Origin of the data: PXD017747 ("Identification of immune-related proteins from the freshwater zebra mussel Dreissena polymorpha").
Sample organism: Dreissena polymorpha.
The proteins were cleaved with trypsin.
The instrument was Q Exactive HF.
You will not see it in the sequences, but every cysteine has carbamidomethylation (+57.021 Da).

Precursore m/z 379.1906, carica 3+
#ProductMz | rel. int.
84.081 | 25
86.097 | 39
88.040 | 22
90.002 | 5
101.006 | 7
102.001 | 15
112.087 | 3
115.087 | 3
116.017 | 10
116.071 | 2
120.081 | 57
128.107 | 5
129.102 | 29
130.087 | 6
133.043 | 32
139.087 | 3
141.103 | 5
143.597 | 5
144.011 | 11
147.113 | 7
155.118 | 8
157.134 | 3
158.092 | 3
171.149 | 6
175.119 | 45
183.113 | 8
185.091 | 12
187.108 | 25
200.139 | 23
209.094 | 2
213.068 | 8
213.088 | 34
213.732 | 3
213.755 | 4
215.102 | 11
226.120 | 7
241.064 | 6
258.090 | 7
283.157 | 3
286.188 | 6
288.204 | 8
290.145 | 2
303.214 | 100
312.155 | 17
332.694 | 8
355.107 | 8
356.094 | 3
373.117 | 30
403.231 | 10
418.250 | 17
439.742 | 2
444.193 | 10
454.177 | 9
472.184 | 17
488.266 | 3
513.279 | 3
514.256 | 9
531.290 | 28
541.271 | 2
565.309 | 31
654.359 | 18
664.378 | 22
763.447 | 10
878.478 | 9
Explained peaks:
* 175.119 = y1 +R
* 303.214 = y2 +K
* 565.309 = y4 +FD
* 283.157 = y4^2
* 664.378 = y5 +V
* 332.694 = y5^2
* 763.447 = y6 +V
* 878.478 = y7 +D
* 439.742 = y7^2
* 488.266 = y8^2 +P
* 258.090 = b2 +CP
* 373.117 = b3 +D
* 472.184 = b4 +V
* 158.092 = y1-17
* 286.188 = y2-17
* 143.597 = y2-17^2
* 355.107 = b3-18
* 454.177 = b4-18
* 133.043 = a1
* 444.193 = a4
* 185.091 = internal PD-28
* 187.108 = internal DV-28
* 213.088 = internal PD
* 215.102 = internal DV
* 312.155 = internal PDV
* 84.081 = imm(K-17)
* 88.040 = imm(D)
* 112.087 = imm(R-17)
* 120.081 = imm(F)
Call: CPDVVFDKR
Estimated probability: 99%
Monoisotopic mass: 1134.5492 Da; Precursor error: +0.7 ppm; Intensity explained: 63%; Bond coverage: 7 of 8; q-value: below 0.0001; Protein's organism: Dreissena polymorpha